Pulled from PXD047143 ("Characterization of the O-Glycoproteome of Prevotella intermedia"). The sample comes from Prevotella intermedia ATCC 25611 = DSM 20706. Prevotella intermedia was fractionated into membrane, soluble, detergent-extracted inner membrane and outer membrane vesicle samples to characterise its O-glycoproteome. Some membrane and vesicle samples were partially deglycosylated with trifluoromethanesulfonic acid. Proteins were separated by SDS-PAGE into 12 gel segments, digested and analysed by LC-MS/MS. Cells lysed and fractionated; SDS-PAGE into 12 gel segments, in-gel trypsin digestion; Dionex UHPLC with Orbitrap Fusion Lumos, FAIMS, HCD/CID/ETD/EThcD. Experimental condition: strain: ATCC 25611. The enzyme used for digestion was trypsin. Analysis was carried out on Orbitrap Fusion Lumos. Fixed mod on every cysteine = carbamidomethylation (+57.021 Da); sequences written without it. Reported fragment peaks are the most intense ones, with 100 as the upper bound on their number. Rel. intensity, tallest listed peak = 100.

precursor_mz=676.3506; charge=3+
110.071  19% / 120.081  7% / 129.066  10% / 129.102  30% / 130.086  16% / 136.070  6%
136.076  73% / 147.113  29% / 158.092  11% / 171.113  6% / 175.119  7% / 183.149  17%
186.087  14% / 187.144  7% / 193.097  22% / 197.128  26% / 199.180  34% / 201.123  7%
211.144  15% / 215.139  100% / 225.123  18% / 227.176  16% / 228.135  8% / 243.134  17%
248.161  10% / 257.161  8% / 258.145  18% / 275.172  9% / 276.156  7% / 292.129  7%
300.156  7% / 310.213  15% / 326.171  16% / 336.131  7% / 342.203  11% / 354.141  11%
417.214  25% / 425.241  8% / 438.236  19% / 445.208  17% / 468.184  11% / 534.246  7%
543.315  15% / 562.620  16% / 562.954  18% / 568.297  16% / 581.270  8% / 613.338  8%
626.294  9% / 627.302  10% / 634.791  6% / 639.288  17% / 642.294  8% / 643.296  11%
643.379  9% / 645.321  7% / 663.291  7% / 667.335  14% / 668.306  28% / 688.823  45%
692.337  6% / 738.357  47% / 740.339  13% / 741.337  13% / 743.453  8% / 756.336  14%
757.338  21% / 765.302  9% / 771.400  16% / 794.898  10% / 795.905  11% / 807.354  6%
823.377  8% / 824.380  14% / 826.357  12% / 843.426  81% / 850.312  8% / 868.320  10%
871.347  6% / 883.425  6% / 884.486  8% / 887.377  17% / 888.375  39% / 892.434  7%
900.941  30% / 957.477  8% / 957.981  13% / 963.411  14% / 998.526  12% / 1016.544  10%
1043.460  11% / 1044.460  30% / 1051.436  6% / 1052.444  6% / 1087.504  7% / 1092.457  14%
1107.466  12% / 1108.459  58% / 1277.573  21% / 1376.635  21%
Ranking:
1. ILDPLVVGKEHYECAQR (secure)
Modifications: only the fixed ones; Molecular formula: C89H143N25O27S; Mass error: -0.3 ppm; Matched intensity: 36%; Protein match: ATP synthase subunit beta (atpD, A0A0H5B424); Location: 386-402; Taxon: Prevotella intermedia; Measured neutral mass: 2026.030 Da; Order taken from the database: G8-K9, C14-Q16
Peaks accounted for:
y14 2+	843.426
imm. Y	136.076
y12 2+	738.357
y11 2+	688.823
a2	199.180
y15 2+	900.941
y10	1277.573
y11	1376.635
imm. H	110.071
y14 3+ M+1	562.954
y10 2+	639.288
int. LDP	326.171
b2	227.176
y14 3+	562.620
int. PLV	310.213
y7	963.411
y8	1092.457
y16 2+ M+1	957.981
y6	826.357
y1-NH3	158.092
b3	342.203
y13 2+	794.898
y16 2+	957.477
int. DPLV	425.241
y15-NH3 2+	892.434
y1	175.119
y5	663.291
y4	534.246
Further peaks fit a co-eluting peptide: EIGYM(+15.99)NGMYQK, 2+, precursor 675.30. Ions: y1 147.113, b2 243.134, y2 275.172, b3 300.156, y3 438.236, y5 626.294, y6 740.339, y7 887.377, y9 1107.466